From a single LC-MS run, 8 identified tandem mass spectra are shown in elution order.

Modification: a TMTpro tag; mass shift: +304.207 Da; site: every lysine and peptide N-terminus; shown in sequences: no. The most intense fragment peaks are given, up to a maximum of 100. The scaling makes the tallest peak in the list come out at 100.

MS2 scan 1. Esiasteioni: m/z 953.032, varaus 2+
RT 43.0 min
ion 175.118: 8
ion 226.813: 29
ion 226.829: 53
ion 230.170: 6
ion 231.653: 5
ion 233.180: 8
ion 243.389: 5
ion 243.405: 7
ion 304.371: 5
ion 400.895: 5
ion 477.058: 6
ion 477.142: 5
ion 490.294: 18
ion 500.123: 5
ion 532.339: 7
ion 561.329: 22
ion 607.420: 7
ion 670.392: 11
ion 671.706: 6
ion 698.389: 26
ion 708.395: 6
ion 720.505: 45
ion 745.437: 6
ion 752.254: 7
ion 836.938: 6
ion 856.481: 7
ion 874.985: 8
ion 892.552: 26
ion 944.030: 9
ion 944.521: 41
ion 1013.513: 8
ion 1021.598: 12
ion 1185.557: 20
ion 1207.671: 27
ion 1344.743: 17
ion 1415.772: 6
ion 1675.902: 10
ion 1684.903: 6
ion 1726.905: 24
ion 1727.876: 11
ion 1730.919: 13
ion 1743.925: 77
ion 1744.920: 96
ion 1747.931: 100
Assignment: GQAHWEGDIKR (99%)
Peak assignments: 175.118: y1, 490.294: b2, 561.329: b3, 607.420: y2, 670.392: a4, 698.389: b4, 708.395: y9++, 720.505: y3, 892.552: y5, 944.030: prec-H2O++, 944.521: prec-NH3++, 1013.513: b6, 1021.598: y6, 1185.557: b8, 1207.671: y7, 1344.743: y8, 1415.772: y9

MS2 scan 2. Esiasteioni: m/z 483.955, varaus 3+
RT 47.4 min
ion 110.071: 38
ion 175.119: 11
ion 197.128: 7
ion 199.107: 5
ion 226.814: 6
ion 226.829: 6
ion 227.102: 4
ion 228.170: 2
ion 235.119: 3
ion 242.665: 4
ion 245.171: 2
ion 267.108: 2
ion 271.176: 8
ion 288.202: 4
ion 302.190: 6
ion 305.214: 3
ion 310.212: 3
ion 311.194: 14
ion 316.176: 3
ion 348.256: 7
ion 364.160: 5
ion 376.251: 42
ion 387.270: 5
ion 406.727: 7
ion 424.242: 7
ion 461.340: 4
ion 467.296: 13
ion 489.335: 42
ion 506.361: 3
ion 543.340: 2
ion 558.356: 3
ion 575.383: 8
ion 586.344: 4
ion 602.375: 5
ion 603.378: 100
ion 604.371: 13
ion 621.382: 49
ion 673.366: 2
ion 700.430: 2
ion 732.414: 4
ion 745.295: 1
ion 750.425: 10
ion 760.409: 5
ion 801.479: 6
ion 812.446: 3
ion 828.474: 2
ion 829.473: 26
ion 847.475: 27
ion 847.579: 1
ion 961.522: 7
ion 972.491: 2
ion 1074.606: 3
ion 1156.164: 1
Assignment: ALNPEHPVIR (99%)
Peak assignments: 110.071: immonium H, 175.119: y1, 197.128: int(PV), 199.107: int(PE-CO), 227.102: int(PE), 235.119: int(HP), 242.665: y4++, 267.108: int(EH), 271.176: y2-NH3, 288.202: y2, 305.214: intact tag, 310.212: int(PVI), 311.194: y5++, 348.256: a1, 364.160: int(PEH), 376.251: b1, 387.270: y3, 424.242: y7++, 461.340: a2, 467.296: y4-NH3, 489.335: b2, 575.383: a3, 603.378: b3, 621.382: y5, 673.366: int(PEHPVI), 700.430: b4, 732.414: y6-H2O, 750.425: y6, 801.479: a5, 812.446: b5-NH3, 829.473: b5, 847.475: y7, 961.522: y8, 1074.606: y9

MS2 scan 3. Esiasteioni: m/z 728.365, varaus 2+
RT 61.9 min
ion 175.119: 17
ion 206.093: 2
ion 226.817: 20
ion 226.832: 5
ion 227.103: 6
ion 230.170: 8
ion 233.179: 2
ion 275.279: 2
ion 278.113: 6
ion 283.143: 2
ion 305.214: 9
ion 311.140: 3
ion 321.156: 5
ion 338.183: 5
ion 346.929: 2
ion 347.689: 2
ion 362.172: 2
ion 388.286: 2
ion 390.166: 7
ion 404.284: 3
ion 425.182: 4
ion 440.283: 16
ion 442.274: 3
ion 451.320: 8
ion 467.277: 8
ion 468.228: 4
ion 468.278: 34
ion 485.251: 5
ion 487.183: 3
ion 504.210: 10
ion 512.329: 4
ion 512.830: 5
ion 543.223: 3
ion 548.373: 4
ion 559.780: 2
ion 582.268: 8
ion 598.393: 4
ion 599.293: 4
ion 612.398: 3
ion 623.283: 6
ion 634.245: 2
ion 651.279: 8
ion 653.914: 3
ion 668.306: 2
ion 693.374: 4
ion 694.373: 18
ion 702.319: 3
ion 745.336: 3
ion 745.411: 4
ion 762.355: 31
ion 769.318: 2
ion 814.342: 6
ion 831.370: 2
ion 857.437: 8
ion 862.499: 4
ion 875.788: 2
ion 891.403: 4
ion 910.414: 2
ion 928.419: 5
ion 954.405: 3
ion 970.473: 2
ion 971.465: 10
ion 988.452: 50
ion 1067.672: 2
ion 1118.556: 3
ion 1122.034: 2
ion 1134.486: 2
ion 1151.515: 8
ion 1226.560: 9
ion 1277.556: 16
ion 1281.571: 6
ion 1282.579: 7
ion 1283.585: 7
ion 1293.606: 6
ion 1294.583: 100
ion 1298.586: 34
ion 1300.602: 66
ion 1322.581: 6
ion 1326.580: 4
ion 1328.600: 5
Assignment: YPEYNFYR (99%)
Peak assignments: 175.119: y1, 305.214: intact tag, 321.156: y2-NH3, 338.183: y2, 390.166: int(PEY), 425.182: int(YNF), 440.283: a1, 468.228: y3-NH3, 468.278: b1, 485.251: y3, 504.210: int(PEYN), 582.268: y4-NH3, 599.293: y4, 651.279: int(PEYNF), 694.373: b3, 745.336: y5-NH3, 762.355: y5, 814.342: int(PEYNFY), 857.437: b4, 891.403: y6, 988.452: y7, 1118.556: b6

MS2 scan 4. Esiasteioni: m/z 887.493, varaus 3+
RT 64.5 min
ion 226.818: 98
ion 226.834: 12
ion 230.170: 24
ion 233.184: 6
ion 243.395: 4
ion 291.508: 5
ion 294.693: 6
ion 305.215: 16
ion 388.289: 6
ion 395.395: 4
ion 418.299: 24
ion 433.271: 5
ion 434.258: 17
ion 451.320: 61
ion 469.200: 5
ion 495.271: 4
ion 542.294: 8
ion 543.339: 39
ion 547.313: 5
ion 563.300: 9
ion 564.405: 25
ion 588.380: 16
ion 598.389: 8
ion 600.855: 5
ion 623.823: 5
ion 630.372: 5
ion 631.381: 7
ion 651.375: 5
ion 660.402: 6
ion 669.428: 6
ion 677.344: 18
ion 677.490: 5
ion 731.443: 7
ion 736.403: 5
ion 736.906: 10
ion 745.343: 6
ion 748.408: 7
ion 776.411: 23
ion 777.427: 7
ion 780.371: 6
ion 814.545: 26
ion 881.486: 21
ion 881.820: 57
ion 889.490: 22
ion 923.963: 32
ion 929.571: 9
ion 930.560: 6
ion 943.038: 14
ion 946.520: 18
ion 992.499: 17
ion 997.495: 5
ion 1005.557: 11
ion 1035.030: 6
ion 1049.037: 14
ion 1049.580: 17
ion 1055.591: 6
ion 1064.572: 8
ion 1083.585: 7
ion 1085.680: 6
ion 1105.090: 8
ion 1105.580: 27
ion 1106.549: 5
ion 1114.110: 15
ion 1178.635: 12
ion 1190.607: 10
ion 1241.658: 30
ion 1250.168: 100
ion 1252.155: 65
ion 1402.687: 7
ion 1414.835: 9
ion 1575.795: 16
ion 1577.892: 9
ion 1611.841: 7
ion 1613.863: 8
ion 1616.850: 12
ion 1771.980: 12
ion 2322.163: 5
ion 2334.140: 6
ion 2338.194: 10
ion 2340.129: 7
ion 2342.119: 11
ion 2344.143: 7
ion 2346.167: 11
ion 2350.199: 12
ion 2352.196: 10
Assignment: EENVIGHYITDRDHIIK (99%)
Peak assignments: 305.215: intact tag, 434.258: b1, 451.320: y1, 542.294: b7++, 543.339: y6++, 563.300: b2, 564.405: y2, 600.855: y7++, 623.823: b8++, 651.375: y8++, 677.344: b3, 677.490: y3, 776.411: b4, 814.545: y4, 881.486: prec-H2O+++, 881.820: prec-NH3+++, 889.490: b5, 923.963: b13++, 929.571: y5, 943.038: y13++, 946.520: b6, 992.499: b14++, 1049.037: b15++, 1049.580: y15++, 1083.585: b7, 1085.680: y6, 1105.090: y16-H2O++, 1105.580: b16++, 1114.110: y16++, 1414.835: y9, 1575.795: b11, 1577.892: y10, 1771.980: y12
Looks chimeric with: GTLNSVEVRPDSSSEMAFK/3 at m/z 888.14, with 598.389: y2, 669.428: y3, 1005.557: b7, 1190.607: y8, 1402.687: y10

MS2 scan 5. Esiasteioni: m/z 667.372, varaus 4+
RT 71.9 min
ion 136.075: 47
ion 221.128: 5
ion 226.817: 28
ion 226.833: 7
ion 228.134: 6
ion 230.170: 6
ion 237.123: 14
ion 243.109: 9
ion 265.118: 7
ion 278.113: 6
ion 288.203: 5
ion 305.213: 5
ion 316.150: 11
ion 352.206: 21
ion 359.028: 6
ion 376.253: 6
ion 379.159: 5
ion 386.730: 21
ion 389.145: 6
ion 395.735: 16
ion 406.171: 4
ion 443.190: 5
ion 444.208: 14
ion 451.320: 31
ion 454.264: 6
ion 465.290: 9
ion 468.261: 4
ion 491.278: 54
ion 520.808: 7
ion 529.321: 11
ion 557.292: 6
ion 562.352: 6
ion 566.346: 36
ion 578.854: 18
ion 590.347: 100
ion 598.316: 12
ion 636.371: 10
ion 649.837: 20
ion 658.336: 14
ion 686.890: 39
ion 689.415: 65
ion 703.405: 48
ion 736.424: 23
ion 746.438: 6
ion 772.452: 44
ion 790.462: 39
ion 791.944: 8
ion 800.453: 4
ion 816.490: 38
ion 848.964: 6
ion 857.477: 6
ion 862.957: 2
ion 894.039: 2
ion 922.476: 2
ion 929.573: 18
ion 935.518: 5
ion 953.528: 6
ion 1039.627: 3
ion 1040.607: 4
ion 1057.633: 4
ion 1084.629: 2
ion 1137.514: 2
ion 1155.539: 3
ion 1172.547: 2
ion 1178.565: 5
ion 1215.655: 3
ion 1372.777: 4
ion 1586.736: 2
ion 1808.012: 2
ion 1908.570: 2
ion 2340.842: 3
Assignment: ADVVTYNQVTDVQILHDK (99%)
Peak assignments: 136.075: immonium Y, 228.134: int(QV), 237.123: int(TY-CO), 243.109: int(NQ), 265.118: int(TY), 278.113: int(YN), 305.213: intact tag, 316.150: int(VTD), 352.206: y3++, 376.253: b1, 379.159: int(TYN), 406.171: int(YNQ), 444.208: int(QVTD), 451.320: y1, 465.290: y5++, 491.278: b2, 520.808: y6-NH3++, 529.321: y6++, 562.352: a3, 566.346: y2, 578.854: y7++, 590.347: b3, 636.371: y8++, 686.890: y9++, 689.415: b4, 703.405: y3, 736.424: y10++, 772.452: b5-H2O, 790.462: b5, 791.944: y11-NH3++, 800.453: y11++, 816.490: y4, 848.964: y12-NH3++, 857.477: y12++, 929.573: y5, 935.518: b6-H2O, 953.528: b6, 1039.627: y6-H2O, 1040.607: y6-NH3, 1057.633: y6, 1372.777: y9

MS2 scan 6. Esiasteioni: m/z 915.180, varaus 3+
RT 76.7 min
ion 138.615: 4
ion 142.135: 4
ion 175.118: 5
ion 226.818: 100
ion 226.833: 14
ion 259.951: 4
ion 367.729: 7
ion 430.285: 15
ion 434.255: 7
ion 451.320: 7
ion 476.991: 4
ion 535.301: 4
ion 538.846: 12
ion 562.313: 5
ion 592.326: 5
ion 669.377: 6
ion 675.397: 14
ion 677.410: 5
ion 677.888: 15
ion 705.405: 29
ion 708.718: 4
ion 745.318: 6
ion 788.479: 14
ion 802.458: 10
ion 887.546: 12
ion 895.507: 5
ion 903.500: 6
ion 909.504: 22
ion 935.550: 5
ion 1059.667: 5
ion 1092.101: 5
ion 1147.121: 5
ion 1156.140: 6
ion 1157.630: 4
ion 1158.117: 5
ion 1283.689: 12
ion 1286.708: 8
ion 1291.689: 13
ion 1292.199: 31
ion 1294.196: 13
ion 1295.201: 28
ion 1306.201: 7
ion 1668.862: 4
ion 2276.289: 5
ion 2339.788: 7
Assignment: EQIIFPEIDYDKVDRVR (99%)
Peak assignments: 175.118: y1, 430.285: y3, 434.255: b1, 538.846: y6++, 562.313: b2, 669.377: y8-NH3++, 675.397: b3, 677.888: y8++, 788.479: b4, 909.504: prec-NH3+++, 935.550: b5, 1147.121: y16-NH3++, 1157.630: b14++

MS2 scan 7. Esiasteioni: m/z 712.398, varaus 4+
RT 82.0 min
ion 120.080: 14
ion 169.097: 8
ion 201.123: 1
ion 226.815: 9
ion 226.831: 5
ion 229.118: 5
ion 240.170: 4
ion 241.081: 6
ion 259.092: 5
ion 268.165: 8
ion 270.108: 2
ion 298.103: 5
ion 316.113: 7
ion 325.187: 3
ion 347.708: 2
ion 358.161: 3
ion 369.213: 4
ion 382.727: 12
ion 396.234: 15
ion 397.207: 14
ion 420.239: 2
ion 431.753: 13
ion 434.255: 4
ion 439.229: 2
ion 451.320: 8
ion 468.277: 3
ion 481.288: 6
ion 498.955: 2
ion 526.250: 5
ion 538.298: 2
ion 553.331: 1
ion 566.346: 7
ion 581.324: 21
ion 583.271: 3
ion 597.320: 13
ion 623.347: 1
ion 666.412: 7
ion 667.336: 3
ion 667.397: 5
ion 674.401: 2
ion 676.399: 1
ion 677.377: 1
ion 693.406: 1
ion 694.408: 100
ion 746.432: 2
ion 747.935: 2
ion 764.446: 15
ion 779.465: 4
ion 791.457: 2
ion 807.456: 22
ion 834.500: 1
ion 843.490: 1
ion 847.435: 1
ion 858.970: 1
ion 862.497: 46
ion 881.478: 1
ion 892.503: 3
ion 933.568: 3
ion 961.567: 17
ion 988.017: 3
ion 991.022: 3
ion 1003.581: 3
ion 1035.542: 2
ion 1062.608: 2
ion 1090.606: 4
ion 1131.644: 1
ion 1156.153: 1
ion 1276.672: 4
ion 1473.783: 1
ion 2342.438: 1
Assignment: YEPIPVQNVEPTLGIGAPTDK (99%)
Peak assignments: 382.727: y4++, 451.320: y1, 468.277: b1, 566.346: y2, 597.320: b2, 667.397: y3, 746.432: y4-H2O, 764.446: y4, 779.465: a4, 807.456: b4, 892.503: y6, 1003.581: b6, 1062.608: y8, 1131.644: b7, 1473.783: b10

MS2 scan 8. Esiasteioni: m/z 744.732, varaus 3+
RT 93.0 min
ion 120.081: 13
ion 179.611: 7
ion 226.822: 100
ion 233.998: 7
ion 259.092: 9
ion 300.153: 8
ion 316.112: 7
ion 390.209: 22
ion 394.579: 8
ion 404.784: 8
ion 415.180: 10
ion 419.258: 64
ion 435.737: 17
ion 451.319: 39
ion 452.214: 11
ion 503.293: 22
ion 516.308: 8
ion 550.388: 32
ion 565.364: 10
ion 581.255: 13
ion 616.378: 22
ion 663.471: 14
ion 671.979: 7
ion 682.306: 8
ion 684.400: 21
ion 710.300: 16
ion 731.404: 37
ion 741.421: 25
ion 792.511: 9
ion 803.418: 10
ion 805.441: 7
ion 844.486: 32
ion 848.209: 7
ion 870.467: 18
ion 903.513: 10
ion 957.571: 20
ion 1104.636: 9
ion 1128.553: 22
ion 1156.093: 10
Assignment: NPPAGEEEFLLDLLTNR (99%)
Peak assignments: 120.081: immonium F, 259.092: int(EE), 316.112: int(GEE), 390.209: y3, 419.258: b1, 452.214: int(PPAGE), 503.293: y4, 516.308: b2, 581.255: int(PPAGEE), 616.378: y5, 684.400: b4, 731.404: y6, 741.421: b5, 844.486: y7, 870.467: b6, 957.571: y8, 1104.636: y9, 1128.553: b8

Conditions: Cleaved with trypsin. Note that the instrument was Orbitrap Fusion Lumos.